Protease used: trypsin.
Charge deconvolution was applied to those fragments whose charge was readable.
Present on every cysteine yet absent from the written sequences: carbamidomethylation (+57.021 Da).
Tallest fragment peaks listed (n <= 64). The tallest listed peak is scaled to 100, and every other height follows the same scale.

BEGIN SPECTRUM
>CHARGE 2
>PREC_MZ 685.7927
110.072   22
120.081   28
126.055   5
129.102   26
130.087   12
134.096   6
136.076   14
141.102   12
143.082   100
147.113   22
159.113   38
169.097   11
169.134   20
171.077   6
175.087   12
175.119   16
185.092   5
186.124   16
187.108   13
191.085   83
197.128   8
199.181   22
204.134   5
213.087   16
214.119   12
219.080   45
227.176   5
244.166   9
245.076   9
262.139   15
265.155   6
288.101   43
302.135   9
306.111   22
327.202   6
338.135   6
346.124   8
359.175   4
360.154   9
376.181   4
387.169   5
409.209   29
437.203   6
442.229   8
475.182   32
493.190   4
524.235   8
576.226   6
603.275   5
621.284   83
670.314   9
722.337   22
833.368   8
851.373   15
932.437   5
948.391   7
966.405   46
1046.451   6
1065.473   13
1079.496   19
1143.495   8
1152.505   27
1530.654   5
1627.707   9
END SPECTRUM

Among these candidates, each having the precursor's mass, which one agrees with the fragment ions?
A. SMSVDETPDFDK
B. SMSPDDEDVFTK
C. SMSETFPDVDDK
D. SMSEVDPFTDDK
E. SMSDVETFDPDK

Choice A (SMSVDETPDFDK). Number of matched b and y ions: 12 for A, 5 for B, 6 for C, 7 for D and 9 for E.

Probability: 99%
Ions assigned: 120.08 [Imm-F]; 129.10 [y(1)-18]; 130.09 [y(1)-17]; 147.11 [y(1)]; 159.11 [int(SV-28)]; 169.10 [int(SV-18)]; 185.09 [int(PD-28)]; 187.11 [int(SV)]; 191.09 [a(2)]; 213.09 [int(PD)]; 219.08 [b(2)]; 245.08 [int(DE)]; 262.14 [y(2)]; 288.10 [b(3)-18]; 302.14 [int(SVD)]; 306.11 [b(3)]; 346.12 [int(DET)]; 360.15 [int(PDF)]; 387.17 [b(4)-18]; 409.21 [y(3)]; 475.18 [int(PDFD)]; 524.24 [y(4)]; 603.28 [y(5)-18]; 621.28 [y(5)]; 722.34 [y(6)]; 833.37 [y(7)-18]; 851.37 [y(7)]; 948.39 [y(8)-18]; 966.41 [y(8)]; 1065.47 [y(9)]; 1152.51 [y(10)]